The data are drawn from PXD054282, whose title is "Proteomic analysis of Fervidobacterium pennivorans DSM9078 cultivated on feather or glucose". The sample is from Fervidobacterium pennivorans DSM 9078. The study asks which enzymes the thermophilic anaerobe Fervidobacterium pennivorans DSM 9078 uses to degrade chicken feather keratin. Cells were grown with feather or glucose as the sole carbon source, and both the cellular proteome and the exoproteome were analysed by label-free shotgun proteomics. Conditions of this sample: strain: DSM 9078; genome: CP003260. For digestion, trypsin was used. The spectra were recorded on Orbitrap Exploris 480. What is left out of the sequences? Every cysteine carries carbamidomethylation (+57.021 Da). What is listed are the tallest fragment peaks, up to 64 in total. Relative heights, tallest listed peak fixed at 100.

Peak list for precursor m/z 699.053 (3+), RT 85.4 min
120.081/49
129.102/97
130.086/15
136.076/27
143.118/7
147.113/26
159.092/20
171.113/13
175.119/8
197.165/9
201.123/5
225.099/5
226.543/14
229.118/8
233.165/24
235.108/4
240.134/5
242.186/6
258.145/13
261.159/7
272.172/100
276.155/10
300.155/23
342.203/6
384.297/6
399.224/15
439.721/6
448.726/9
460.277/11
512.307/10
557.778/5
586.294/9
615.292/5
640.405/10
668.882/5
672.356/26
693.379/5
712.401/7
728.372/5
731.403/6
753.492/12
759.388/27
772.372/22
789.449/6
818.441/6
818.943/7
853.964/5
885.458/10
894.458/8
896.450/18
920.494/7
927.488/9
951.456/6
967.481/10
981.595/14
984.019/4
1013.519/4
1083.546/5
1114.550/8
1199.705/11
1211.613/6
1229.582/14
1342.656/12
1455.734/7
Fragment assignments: {"147.11": "y1", "276.16": "y2", "460.28": "y4", "672.36": "y6", "759.39": "y7", "896.45": "y8", "448.73": "y8++", "967.48": "y9", "1114.55": "y10", "557.78": "y10++", "1229.58": "y11", "615.29": "y11++", "1342.66": "y12", "1455.73": "y13", "728.37": "y13++", "927.49": "y17++", "984.02": "y18++", "242.19": "b2", "640.41": "b6", "753.49": "b7", "981.60": "b9", "1199.71": "b11", "668.88": "b12++", "712.40": "b13++", "818.44": "b15++", "853.96": "b16++", "129.10": "y1-H2O", "130.09": "y1-NH3", "258.15": "y2-H2O", "439.72": "y8-H2O++", "693.38": "parent-NH3+++", "143.12": "LG-CO internal", "171.11": "LG internal", "201.12": "EV-CO internal", "225.10": "HS internal", "229.12": "EV internal", "300.16": "GIE internal", "342.20": "IEV internal", "399.22": "GIEV internal", "120.08": "imm. F", "818.94": "b15++ isotope"}
Top candidate: KLGIEVIIDFAHSPDALEK (confident)
Formula: C96H155N23O29; Bonds covered: 14 of 18; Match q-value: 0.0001; Protein: UDP-N-acetylmuramyl-tripeptide synthetase (murE, H9UAV4); Position in protein: 342-360; Neutral mass: 2094.137 Da; Order not fixed by the main ion series: G3-V6, P14-D15